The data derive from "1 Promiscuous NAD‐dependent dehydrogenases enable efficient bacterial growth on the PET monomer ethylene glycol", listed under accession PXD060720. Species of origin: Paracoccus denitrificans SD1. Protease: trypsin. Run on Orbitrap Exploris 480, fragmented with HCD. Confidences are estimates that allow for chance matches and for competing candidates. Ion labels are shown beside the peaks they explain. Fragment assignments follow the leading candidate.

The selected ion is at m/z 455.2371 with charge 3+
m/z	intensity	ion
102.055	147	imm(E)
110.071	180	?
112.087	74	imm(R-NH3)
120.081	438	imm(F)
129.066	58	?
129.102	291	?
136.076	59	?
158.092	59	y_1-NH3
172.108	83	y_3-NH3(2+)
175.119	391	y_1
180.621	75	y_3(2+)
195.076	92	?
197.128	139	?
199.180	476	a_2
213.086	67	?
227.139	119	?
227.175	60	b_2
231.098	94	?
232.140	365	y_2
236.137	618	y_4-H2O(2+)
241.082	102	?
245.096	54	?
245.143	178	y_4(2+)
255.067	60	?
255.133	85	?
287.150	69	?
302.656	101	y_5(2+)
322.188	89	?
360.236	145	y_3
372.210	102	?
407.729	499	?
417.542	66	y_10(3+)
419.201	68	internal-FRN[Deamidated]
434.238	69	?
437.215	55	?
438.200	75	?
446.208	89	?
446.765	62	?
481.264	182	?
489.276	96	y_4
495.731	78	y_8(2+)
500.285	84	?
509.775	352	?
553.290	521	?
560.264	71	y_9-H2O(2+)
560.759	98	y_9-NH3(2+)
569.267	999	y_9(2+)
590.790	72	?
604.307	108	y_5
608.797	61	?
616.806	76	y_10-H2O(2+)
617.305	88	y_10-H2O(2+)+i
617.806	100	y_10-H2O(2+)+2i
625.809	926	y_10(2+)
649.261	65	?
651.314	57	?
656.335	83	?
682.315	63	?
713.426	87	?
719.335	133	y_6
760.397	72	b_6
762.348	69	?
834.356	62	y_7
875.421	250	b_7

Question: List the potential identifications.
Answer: LLFRN[Deamidated]DDEKGR (confidence 0.99)